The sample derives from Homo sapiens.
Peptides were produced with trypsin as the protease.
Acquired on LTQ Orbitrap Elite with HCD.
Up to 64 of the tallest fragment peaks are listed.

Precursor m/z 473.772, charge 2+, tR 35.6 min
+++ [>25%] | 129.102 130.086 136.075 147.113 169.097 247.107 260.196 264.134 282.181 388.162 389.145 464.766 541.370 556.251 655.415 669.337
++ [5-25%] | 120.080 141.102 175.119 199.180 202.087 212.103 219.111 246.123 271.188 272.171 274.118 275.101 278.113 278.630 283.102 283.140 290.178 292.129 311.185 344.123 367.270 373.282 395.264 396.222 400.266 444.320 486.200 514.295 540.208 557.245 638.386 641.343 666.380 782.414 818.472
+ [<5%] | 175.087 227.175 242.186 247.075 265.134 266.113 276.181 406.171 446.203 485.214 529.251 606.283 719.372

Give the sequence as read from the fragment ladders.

The precursor ion at m/z 473.772 carries charge 2+, so its neutral mass is 945.529 Da.

y ladder (C-terminus first), start = water + proton (19.018):
y1 147.113: +128.095 = K
y2 260.196: +113.083 = L/I
y3 373.282: +113.086 = L/I
y4 444.320: +71.038 = A
y5 541.370: +97.050 = P
y6 655.415: +114.045 = N
y7 818.472: +163.057 = Y
Delta mass, final y ion to intact peptide (MH+): 128.06 = Q

Reading the b ions from the N-terminus, with a proton (1.007) as the start:
b2 292.129: +291.122 = maybe Q + Y; order not shown
b3 406.171: +114.042 = N

The peptide comes out as QYNPAIIK, calculated mass 945.528 Da. The ladders do not distinguish L from I.

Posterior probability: 99%
Peak annotations: y1-H2O+ at 129.102, y1-NH3+ at 130.086, immonium Y at 136.075, int. PA-CO at 141.102, y1+ at 147.113, int. PA at 169.097, int. II-CO at 199.180, int. NP at 212.103, int. II at 227.175, y2-H2O+ at 242.186, y2+ at 260.196, a2+ at 264.134, y5++ at 271.188, b2-H2O+ at 274.118, b2-NH3+ at 275.101, int. YN at 278.113, int. PAI at 282.181, int. NPA at 283.140, b2+ at 292.129, y3+ at 373.282, b3-H2O+ at 388.162, b3-NH3+ at 389.145, int. PAII at 395.264, int. NPAI at 396.222, b3+ at 406.171, y4+ at 444.320, int. YNPA at 446.203, precursor-H2O++ at 464.766, b4-H2O+ at 485.214, b4-NH3+ at 486.200, y5+ at 541.370, b5-H2O+ at 556.251, y6-NH3+ at 638.386, y6+ at 655.415, b6-H2O+ at 669.337, b7-H2O+ at 782.414, y7+ at 818.472